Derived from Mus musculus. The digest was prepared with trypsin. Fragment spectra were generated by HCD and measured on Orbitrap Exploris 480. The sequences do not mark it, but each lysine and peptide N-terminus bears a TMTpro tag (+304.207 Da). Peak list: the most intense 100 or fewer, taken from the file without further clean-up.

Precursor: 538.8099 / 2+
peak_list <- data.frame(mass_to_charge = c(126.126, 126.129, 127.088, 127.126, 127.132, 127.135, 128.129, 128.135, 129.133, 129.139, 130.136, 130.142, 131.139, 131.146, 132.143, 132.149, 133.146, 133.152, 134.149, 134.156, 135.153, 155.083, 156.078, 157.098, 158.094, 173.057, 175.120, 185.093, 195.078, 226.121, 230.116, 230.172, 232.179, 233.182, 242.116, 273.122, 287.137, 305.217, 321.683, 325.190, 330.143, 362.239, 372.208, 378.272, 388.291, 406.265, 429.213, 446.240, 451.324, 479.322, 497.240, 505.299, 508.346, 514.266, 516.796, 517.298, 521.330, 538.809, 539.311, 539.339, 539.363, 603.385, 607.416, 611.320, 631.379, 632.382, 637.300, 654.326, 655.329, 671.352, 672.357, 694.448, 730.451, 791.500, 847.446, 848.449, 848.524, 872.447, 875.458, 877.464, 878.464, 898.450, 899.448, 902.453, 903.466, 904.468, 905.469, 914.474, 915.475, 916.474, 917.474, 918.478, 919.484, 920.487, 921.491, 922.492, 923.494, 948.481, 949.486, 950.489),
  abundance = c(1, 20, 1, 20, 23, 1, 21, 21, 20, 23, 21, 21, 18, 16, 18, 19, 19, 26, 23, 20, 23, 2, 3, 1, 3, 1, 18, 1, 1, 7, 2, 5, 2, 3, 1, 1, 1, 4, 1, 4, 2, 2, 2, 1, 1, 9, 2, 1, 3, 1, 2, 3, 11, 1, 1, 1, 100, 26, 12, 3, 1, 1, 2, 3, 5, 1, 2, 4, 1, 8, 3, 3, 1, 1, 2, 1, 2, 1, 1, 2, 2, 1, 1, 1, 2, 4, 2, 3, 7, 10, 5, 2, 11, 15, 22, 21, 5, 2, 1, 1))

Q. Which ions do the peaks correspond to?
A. 175.120 y1+ | 446.240 y4+ | 671.352 y6+ | 406.265 b1+ | 631.379 b3+ | 730.451 b4+ | 158.094 y1-NH3+ | 273.122 y2-NH3+ | 330.143 y3-NH3+ | 429.213 y4-NH3+ | 654.326 y6-NH3+ | 378.272 a1+ | 603.385 a3+ | 538.809 p++ | 305.217 tag ion | 126.126 tag reporter | 126.129 tag reporter | 127.126 tag reporter | 127.132 tag reporter | 127.135 tag reporter | 128.129 tag reporter | 128.135 tag reporter | 129.133 tag reporter | 129.139 tag reporter | 130.136 tag reporter | 130.142 tag reporter | 131.139 tag reporter | 131.146 tag reporter | 132.143 tag reporter | 132.149 tag reporter | 133.146 tag reporter | 133.152 tag reporter | 134.149 tag reporter | 134.156 tag reporter | 135.153 tag reporter | 539.311 p++ isotope | 632.382 b3+ isotope | 655.329 y6-NH3+ isotope | 672.357 y6+ isotope

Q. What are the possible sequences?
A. TPQVGDR 0.90